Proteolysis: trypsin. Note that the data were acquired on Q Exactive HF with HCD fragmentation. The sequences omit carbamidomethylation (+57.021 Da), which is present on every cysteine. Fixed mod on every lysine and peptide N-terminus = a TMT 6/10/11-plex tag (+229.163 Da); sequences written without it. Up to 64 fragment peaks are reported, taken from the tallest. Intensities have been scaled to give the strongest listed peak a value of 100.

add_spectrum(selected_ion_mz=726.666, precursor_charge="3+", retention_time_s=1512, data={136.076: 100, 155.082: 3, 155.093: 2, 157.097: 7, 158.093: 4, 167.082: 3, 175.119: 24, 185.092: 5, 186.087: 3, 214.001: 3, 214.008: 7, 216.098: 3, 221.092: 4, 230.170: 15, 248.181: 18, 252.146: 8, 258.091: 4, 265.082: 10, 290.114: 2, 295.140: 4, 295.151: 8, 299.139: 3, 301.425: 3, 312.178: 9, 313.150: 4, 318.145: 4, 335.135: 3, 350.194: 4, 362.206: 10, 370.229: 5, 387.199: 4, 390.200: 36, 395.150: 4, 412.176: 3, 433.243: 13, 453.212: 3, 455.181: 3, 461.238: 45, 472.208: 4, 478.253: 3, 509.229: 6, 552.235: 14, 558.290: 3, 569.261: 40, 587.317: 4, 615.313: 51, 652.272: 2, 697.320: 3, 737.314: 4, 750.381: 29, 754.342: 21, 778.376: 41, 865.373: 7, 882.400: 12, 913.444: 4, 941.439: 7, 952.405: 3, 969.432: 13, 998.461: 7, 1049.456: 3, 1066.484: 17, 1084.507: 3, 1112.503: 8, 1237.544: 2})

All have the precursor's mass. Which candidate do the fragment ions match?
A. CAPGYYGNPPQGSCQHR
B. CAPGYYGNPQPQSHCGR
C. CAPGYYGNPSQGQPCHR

Answer: C, CAPGYYGNPSQGQPCHR. The number of matched b and y ions is 13 for A, 12 for B and 18 for C.

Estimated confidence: 0.99
Assigned peaks: 175.119 is y1, 312.178 is y2, 472.208 is y3, 569.261 is y4, 697.320 is y5, 754.342 is y6, 882.400 is y7, 969.432 is y8, 1066.484 is y9, 1237.544 is y11, 390.200 is b1, 461.238 is b2, 558.290 is b3, 615.313 is b4, 778.376 is b5, 941.439 is b6, 998.461 is b7, 1112.503 is b8, 158.093 is y1-NH3, 295.151 is y2-NH3, 455.181 is y3-NH3, 552.235 is y4-NH3, 737.314 is y6-NH3, 865.373 is y7-NH3, 952.405 is y8-NH3, 1049.456 is y9-NH3, 362.206 is a1, 433.243 is a2, 587.317 is a4, 750.381 is a5, 913.444 is a6, 1084.507 is a8, 155.082 is int. PG, 157.097 is int. PS-CO, 167.082 is int. PS-H2O, 185.092 is int. PS, 186.087 is int. QG, 216.098 is int. SQ, 221.092 is int. GY, 258.091 is int. PC, 295.140 is int. PSQ-H2O, 313.150 is int. PSQ, 318.145 is int. PGY, 335.135 is int. YGN, 395.150 is int. PCH, 652.272 is int. PGYYGN, 136.076 is imm. Y, 230.170 is tag ion